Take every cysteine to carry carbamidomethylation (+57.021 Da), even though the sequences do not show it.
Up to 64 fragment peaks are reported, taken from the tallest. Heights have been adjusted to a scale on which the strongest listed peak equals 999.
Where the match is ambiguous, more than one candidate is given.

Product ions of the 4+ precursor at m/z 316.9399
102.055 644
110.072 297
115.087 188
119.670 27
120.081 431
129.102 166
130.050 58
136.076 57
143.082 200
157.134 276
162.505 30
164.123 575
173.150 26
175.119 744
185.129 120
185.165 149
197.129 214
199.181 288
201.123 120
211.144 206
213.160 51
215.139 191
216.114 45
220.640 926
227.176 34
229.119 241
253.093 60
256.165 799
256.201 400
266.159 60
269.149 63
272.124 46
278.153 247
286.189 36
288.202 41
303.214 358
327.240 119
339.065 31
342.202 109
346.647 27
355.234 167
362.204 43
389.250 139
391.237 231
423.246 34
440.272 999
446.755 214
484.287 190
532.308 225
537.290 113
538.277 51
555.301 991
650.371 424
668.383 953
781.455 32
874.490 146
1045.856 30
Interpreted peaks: 175.119 is y1 +R, 303.214 is y2 +K, 440.272 is y3 +H, 220.640 is y3^2+, 555.301 is y4 +D, 278.153 is y4^2+, 668.383 is y5 +I, 391.237 is y6^2+ +I, 143.082 is b2 +AA, 256.165 is b3 +I, 355.234 is b4 +V, 286.189 is y2-17, 423.246 is y3-17, 537.290 is y4-18, 538.277 is y4-17, 269.149 is y4-18^2+, 650.371 is y5-18, 446.755 is y7-18^2+, 115.087 is a2, 327.240 is a4, 157.134 is int AI-28, 185.129 is int AI, 185.165 is int IV-28, 199.181 is int II-28, 201.123 is int VE-28, 213.160 is int IV, 227.176 is int II, 229.119 is int VE, 253.093 is int DH, 266.159 is int HK, 342.202 is int IVE, 102.055 is imm(E), 110.072 is imm(H)
Possible sequences:
* AAIVEIIDHKR: 0.99
Modifications: none
Formula: C56H97N17O16
Theoretical neutral mass: 1263.7299 Da
Precursor error: +0.5 ppm
Share of listed intensity explained: 75%
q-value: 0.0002
Termini: one end was not made by the enzyme
Stretches of unproven order: none

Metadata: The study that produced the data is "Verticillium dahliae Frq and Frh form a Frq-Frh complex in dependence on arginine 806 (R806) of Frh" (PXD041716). Organism: Verticillium dahliae JR2. Recorded for this sample: strain: JR2; material: mycelium; medium: simulated xylem medium; time: 2 days; extract: GFP pull-down eluate. The protein sample was treated with trypsin for digestion. The instrument used was Q Exactive HF. Fragment peaks have been charge-reduced to 1+ wherever their charge could be determined.